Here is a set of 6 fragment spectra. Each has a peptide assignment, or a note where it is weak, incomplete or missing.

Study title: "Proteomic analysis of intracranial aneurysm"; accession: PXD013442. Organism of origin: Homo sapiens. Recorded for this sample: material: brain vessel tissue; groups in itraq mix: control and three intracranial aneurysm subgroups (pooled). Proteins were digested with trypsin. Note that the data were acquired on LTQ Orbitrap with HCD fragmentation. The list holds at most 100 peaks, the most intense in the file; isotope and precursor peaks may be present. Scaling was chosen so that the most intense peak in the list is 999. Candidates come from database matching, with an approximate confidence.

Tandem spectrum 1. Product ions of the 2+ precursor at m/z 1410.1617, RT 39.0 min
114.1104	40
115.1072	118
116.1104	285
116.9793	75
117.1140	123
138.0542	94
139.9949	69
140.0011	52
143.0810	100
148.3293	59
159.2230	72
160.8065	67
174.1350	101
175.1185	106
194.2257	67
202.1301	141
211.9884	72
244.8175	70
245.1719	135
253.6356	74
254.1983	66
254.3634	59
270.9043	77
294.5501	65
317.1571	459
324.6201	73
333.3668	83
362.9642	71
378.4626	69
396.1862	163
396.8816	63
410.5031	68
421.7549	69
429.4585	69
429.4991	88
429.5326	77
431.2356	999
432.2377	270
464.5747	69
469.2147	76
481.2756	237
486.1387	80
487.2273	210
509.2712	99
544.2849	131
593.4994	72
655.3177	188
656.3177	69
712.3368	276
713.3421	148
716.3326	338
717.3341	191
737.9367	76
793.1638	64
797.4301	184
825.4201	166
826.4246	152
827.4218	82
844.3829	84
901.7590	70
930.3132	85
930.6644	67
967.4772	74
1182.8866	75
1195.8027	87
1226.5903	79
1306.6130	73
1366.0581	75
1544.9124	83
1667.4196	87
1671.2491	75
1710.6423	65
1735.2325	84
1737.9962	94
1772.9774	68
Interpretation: [+144.1021]-GDP[+15.9949]GPAGLP[+15.9949]GSQGAP[+15.9949]GTP[+15.9949]GPVGAP[+15.9949]GDAGQR
Estimated probability: 25%
Other candidates: [+144.1021]-GDP[+15.9949]GPAGLP[+15.9949]GSQGAPGTP[+15.9949]GP[+15.9949]VGAP[+15.9949]GDAGQR, 5%; [+144.1021]-GDP[+15.9949]GPAGLPGSQGAP[+15.9949]GTP[+15.9949]GP[+15.9949]VGAP[+15.9949]GDAGQR, 5%
What each peak is (top candidate): 114.1104 (reporter ion) | 115.1072 (reporter ion) | 116.1104 (reporter ion) | 117.1140 (reporter ion) | 174.1350 (a1) | 175.1185 (y1) | 202.1301 (b1) | 317.1571 (b2) | 396.1862 (internal P[+15.9949]GPAG) | 431.2356 (y4) | 432.2377 (y4 13C) | 469.2147 (b4-H2O) | 487.2273 (b4) | 509.2712 (internal P[+15.9949]GPAGL) | 655.3177 (b6) | 656.3177 (b6 13C) | 712.3368 (b7) | 713.3421 (b7 13C) | 716.3326 (y7) | 717.3341 (y7 13C) | 797.4301 (a8) | 825.4201 (b8) | 826.4246 (b8 13C) | 827.4218 (b8 13C2) | 844.3829 (y9)

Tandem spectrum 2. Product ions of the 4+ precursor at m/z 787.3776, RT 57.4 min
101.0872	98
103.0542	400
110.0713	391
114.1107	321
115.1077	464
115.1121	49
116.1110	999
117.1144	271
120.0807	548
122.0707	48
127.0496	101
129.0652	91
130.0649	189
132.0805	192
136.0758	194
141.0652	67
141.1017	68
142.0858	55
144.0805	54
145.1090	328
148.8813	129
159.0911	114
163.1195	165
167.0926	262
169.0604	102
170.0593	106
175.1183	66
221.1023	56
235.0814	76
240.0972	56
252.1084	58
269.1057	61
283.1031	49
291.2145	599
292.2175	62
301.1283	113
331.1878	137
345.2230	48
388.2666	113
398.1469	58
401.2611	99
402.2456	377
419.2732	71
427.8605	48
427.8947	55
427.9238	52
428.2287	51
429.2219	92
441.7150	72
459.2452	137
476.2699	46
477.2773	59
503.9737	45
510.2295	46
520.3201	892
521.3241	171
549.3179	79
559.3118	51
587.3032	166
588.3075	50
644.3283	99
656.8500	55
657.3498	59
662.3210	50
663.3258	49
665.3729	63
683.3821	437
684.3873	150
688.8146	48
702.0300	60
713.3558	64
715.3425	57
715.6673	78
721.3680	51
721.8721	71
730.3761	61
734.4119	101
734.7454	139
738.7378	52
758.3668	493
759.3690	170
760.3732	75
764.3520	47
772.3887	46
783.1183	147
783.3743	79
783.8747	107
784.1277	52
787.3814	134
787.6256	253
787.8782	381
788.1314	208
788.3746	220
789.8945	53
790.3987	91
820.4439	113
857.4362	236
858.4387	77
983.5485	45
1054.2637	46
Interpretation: [+144.1021]-WQQGNVFSC[+57.0215]SVMHEALH[+57.0215]NHYTQK[+144.1021]
Estimated probability: 65%
Other candidates: none close
What each peak is: 110.0713 (imm. H) | 114.1107 (reporter ion) | 115.1077 (reporter ion) | 115.1121 (reporter ion) | 116.1110 (reporter ion) | 117.1144 (reporter ion) | 120.0807 (imm. F) | 136.0758 (imm. Y) | 145.1090 (cleaved tag) | 159.0911 (imm. W) | 252.1084 (internal NH) | 269.1057 (internal MH) | 291.2145 (y1) | 292.2175 (y1 13C) | 301.1283 (internal HY) | 331.1878 (b1) | 398.1469 (internal MHE) | 401.2611 (y2-H2O) | 402.2456 (y2-NH3) | 419.2732 (y2) | 459.2452 (b2) | 520.3201 (y3) | 521.3241 (y3 13C) | 559.3118 (a3) | 587.3032 (b3) | 588.3075 (b3 13C) | 644.3283 (b4) | 656.8500 (y9^2+) | 657.3498 (y9^2+ 13C) | 665.3729 (y4-H2O) | 683.3821 (y4) | 684.3873 (y4 13C) | 721.3680 (y10^2+) | 721.8721 (y10^2+ 13C) | 730.3761 (a5) | 758.3668 (b5) | 759.3690 (b5 13C) | 760.3732 (b5 13C2) | 783.1183 (parent-NH3^4+) | 783.3743 (parent-NH3^4+ 13C) | 787.3814 (parent^4+) | 787.6256 (parent^4+ 13C) | 787.8782 (parent^4+ 13C2) | 788.1314 (parent^4+ 13C3) | 789.8945 (y11^2+) | 790.3987 (y11^2+ 13C) | 820.4439 (y5) | 857.4362 (b6) | 858.4387 (b6 13C)

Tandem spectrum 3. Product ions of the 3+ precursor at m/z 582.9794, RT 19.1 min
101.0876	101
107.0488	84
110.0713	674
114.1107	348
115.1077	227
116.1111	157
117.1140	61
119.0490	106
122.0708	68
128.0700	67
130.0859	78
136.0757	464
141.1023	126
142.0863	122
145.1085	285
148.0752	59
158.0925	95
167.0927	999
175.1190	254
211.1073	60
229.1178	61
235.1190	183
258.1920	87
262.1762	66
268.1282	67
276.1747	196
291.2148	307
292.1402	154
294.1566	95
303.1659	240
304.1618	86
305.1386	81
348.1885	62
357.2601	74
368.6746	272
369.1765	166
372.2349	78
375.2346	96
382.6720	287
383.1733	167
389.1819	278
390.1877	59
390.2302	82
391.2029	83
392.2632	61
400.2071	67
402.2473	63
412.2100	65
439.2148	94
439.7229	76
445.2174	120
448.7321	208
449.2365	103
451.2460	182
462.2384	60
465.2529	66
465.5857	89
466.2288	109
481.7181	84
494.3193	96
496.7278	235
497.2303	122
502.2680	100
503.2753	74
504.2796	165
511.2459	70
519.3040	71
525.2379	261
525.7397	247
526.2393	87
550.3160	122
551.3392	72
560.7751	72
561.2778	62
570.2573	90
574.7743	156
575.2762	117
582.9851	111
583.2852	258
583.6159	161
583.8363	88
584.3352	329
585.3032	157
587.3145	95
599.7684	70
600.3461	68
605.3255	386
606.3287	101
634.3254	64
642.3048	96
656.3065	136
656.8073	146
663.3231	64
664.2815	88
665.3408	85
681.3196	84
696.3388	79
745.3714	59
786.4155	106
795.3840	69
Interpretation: [+144.1021]-LVH[+57.0215]VEEPHTETVR
Estimated probability: 45%
Other candidates: [+144.1021]-LVHVEEPH[+57.0215]TETVR, 30%
What each peak is (top candidate): 110.0713 (imm. H) | 114.1107 (reporter ion) | 115.1077 (reporter ion) | 116.1111 (reporter ion) | 117.1140 (reporter ion) | 145.1085 (cleaved tag) | 158.0925 (y1-NH3) | 175.1190 (y1) | 258.1920 (b1) | 276.1747 (b3^2+) | 303.1659 (y5^2+) | 357.2601 (b2) | 375.2346 (y3) | 390.2302 (b5^2+) | 504.2796 (y4) | 551.3392 (b3) | 587.3145 (y5-H2O) | 605.3255 (y5) | 606.3287 (y5 13C) | 745.3714 (y12^2+)

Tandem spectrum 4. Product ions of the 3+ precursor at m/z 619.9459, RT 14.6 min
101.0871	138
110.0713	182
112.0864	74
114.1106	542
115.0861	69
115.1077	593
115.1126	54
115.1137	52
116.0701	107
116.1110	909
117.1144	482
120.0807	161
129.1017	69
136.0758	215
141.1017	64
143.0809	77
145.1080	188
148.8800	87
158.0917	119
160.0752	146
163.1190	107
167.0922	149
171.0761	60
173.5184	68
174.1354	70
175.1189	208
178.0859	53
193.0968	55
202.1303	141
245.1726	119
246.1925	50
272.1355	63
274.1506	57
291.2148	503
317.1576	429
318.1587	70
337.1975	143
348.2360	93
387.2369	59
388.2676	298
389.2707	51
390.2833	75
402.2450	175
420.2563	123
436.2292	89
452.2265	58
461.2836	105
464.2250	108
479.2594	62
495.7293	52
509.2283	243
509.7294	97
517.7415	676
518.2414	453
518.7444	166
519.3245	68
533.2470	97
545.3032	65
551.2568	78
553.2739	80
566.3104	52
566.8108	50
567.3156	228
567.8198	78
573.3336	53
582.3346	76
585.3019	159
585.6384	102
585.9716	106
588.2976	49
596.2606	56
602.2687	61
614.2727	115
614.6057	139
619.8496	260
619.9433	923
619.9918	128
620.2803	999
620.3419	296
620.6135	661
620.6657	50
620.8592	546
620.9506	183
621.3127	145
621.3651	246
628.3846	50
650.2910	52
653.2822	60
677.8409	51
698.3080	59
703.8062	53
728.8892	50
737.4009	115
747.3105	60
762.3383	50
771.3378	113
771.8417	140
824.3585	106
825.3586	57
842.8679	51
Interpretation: [+144.1021]-GDFSSAN[-17.0265]NRDNTYNR
Estimated probability: 35%
Other candidates: [+144.1021]-GDFSSANN[-17.0265]RDNTYNR, 35%
What each peak is (top candidate): 112.0864 (imm. R-NH3) | 114.1106 (reporter ion) | 115.1077 (reporter ion) | 115.1126 (reporter ion) | 115.1137 (reporter ion) | 116.1110 (reporter ion) | 117.1144 (reporter ion) | 120.0807 (imm. F) | 136.0758 (imm. Y) | 145.1080 (cleaved tag) | 158.0917 (y1-NH3) | 174.1354 (a1) | 175.1189 (y1) | 202.1303 (b1) | 272.1355 (y2-NH3) | 317.1576 (b2) | 318.1587 (b2 13C) | 436.2292 (a3) | 452.2265 (y3) | 464.2250 (b3) | 517.7415 (y8-H2O^2+) | 518.2414 (y8-H2O^2+ 13C) | 518.7444 (y8-H2O^2+ 13C2) | 533.2470 (b4-H2O) | 551.2568 (b4) | 553.2739 (y4) | 596.2606 (b10^2+) | 614.2727 (parent-NH3^3+) | 614.6057 (parent-NH3^3+ 13C) | 619.9433 (parent^3+) | 620.2803 (parent^3+ 13C) | 620.6135 (parent^3+ 13C2) | 620.9506 (parent^3+ 13C3) | 650.2910 (y5-NH3) | 653.2822 (b11^2+) | 703.8062 (b12^2+) | 762.3383 (y13-H2O^2+) | 771.3378 (y13^2+) | 771.8417 (y13^2+ 13C)

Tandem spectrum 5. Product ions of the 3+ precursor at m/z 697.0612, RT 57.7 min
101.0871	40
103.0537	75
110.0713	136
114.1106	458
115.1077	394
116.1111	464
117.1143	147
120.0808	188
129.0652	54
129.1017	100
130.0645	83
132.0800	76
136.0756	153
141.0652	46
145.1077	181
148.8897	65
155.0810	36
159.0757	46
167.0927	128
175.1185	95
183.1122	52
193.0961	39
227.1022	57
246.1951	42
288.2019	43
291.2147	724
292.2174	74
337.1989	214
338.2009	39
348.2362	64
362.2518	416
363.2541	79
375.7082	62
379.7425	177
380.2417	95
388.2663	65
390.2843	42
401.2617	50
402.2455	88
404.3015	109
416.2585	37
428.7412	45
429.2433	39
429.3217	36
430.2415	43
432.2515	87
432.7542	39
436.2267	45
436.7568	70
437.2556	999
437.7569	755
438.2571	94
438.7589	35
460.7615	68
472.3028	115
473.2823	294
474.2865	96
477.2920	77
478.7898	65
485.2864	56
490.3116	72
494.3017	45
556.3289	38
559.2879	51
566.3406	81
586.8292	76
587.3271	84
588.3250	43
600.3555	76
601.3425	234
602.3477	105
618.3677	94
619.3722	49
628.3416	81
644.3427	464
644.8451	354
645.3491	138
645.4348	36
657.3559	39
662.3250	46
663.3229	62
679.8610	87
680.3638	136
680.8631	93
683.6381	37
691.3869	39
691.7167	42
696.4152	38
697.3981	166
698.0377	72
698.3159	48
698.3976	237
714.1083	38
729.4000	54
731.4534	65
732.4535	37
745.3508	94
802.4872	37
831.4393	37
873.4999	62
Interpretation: [+144.1021]-NK[+144.1021]LNDLE[+57.0215]DALQQAK[+144.1021]
Estimated probability: 70%
Other candidates: none close
What each peak is: 114.1106 (reporter ion) | 115.1077 (reporter ion) | 116.1111 (reporter ion) | 117.1143 (reporter ion) | 145.1077 (cleaved tag) | 291.2147 (y1) | 292.2174 (y1 13C) | 362.2518 (y2) | 363.2541 (y2 13C) | 379.7425 (b4^2+) | 380.2417 (b4^2+ 13C) | 428.7412 (b5-NH3^2+) | 429.2433 (b5-NH3^2+ 13C) | 437.2556 (b5^2+) | 437.7569 (b5^2+ 13C) | 438.2571 (b5^2+ 13C2) | 438.7589 (b5^2+ 13C3) | 472.3028 (y3-H2O) | 473.2823 (y3-NH3) | 474.2865 (y3-NH3 13C) | 485.2864 (b6-NH3^2+) | 490.3116 (y3) | 586.8292 (b7^2+) | 587.3271 (b7^2+ 13C) | 600.3555 (y4-H2O) | 601.3425 (y4-NH3) | 602.3477 (y4-NH3 13C) | 618.3677 (y4) | 619.3722 (y4 13C) | 644.3427 (b8^2+) | 644.8451 (b8^2+ 13C) | 645.3491 (b8^2+ 13C2) | 679.8610 (b9^2+) | 680.3638 (b9^2+ 13C) | 680.8631 (b9^2+ 13C2) | 691.3869 (parent-NH3^3+) | 691.7167 (parent-NH3^3+ 13C) | 731.4534 (y5) | 732.4535 (y5 13C) | 802.4872 (y6) | 873.4999 (b5)

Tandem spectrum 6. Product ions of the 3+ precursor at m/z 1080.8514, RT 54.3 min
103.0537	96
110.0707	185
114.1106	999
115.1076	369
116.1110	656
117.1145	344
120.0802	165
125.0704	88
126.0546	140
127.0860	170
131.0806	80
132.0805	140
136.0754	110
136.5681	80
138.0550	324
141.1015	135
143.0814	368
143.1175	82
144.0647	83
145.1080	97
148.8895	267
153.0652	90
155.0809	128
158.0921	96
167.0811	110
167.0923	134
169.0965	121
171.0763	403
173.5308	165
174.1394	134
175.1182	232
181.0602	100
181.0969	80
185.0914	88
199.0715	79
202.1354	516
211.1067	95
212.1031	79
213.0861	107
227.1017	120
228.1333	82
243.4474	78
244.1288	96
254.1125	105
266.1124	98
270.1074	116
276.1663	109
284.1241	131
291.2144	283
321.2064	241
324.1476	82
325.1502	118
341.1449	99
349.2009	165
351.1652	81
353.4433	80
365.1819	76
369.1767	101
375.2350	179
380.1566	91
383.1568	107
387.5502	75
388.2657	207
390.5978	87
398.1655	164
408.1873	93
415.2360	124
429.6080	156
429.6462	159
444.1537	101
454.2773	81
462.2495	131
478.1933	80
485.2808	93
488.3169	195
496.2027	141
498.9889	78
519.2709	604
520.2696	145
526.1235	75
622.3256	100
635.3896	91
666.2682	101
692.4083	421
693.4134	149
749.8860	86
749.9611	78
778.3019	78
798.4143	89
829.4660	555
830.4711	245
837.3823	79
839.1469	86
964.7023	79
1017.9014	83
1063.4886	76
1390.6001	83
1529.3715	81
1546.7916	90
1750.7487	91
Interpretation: [+144.1021]-GFP[+15.9949]GPP[+15.9949]GP[+15.9949]DGLP[+15.9949]GSM[+15.9949]GPPGTP[+15.9949]SVDHGFLVTR
Estimated probability: 15%
Other candidates: [+144.1021]-GFP[+15.9949]GP[+15.9949]P[+15.9949]GPDGLP[+15.9949]GSM[+15.9949]GPPGTP[+15.9949]SVDHGFLVTR, 10%; [+144.1021]-GFP[+15.9949]GP[+15.9949]P[+15.9949]GP[+15.9949]DGLP[+15.9949]GSMGPPGTP[+15.9949]SVDHGFLVTR, 5%
What each peak is (top candidate): 110.0707 (imm. H) | 114.1106 (reporter ion) | 115.1076 (reporter ion) | 116.1110 (reporter ion) | 117.1145 (reporter ion) | 120.0802 (imm. F) | 145.1080 (cleaved tag) | 158.0921 (y1-NH3) | 175.1182 (y1) | 276.1663 (y2) | 284.1241 (internal P[+15.9949]GP[+15.9949]) | 321.2064 (a2) | 325.1502 (internal GPP[+15.9949]G) | 349.2009 (b2) | 369.1767 (internal PGTP[+15.9949]) | 375.2350 (y3) | 415.2360 (y7^2+) | 462.2495 (b3) | 488.3169 (y4) | 496.2027 (internal PP[+15.9949]GP[+15.9949]D) | 519.2709 (b4) | 520.2696 (b4 13C) | 622.3256 (y11^2+) | 635.3896 (y5) | 692.4083 (y6) | 693.4134 (y6 13C) | 749.8860 (y14^2+) | 798.4143 (y15^2+) | 829.4660 (y7) | 830.4711 (y7 13C)